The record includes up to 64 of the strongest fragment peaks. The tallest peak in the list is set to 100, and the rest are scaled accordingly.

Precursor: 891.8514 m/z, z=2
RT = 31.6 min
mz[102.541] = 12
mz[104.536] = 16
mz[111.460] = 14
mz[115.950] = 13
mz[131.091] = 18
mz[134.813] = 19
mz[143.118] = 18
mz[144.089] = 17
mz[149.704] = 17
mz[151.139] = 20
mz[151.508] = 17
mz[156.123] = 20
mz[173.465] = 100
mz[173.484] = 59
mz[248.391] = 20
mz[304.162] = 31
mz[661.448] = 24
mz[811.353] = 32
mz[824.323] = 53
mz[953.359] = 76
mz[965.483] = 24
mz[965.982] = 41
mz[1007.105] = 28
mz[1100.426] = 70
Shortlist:
1. VSM[Oxidation]ADYFEC[Carbamidomethyl]GSTDER: 0.90
Chemical formula: C72H107N19O30S2
Calculated mass: 1781.6873 Da
Explained intensity: 30%
Cleavages seen: 4 of 14
Protein match: 1,3-beta-glucanosyltransferase (gas1, B6K097)
Location: 207-221
Measured neutral mass: 1781.688 Da
Order taken from the database: V1-Y6, C9-D13, E14-R15
Annotation:
y_2	304.162
y_7	824.323
y_8	953.359
y_9	1100.426

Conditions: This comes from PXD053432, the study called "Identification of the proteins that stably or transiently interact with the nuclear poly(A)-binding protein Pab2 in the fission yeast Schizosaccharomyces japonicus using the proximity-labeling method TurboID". The sample material stems from Schizosaccharomyces japonicus. Cells lysed in RIPA buffer; biotinylated proteins captured on streptavidin beads, trypsin-digested, desalted on SOLAµ plates; label-free nanoLC-MS/MS (Easy-nLC 1200, 60-min C18 gradient) on Orbitrap Fusion; MaxQuant search. Conditions of this sample: material: vegetative cells; genotype: parental strain (untagged); treatment: no bait (parental control); extract: streptavidin enrichment of biotinylated proteins. Protein cleavage by trypsin. Precursors were fragmented using HCD; instrument: Orbitrap Fusion.